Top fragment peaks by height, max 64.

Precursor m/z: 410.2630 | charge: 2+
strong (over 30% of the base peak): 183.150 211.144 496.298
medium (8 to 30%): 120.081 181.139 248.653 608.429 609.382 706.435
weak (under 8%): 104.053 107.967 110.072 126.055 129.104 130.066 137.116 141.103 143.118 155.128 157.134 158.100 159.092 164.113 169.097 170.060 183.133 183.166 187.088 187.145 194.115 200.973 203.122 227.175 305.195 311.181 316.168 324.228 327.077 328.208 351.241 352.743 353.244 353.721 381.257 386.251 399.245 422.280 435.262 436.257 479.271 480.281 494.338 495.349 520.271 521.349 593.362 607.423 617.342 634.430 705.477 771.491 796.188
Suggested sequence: LPLPAFR(+6.02)
Reliability: 0.99
Mods: a heavy SILAC label on R7 | Precursor mass error: +0.6 ppm | Bonds covered: 6 of 6 | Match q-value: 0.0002 | Source protein: Rab-like protein 6 (RABL6, Q3YEC7) | Location: 614-620 | Organism: Homo sapiens | Measured neutral mass: 818.511 Da | Stretches of unproven order: none
Interpreted peaks: {"496.30": "y4", "183.15": "a2", "211.14": "b2", "609.38": "y5", "706.44": "y6", "248.65": "y4^2", "181.14": "y1", "120.08": "imm(F)", "479.27": "y4-NH3", "353.72": "y6^2", "311.18": "y2-NH3", "399.25": "y3", "169.10": "int PA", "141.10": "int PA-CO", "164.11": "y1-NH3", "324.23": "b3", "305.20": "y5^2", "328.21": "y2", "316.17": "int PAF"}

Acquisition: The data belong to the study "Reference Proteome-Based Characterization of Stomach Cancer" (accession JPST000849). Species sampled: Homo sapiens. Protease used: trypsin. The instrument in this experiment was Q Exactive; ions were fragmented by HCD.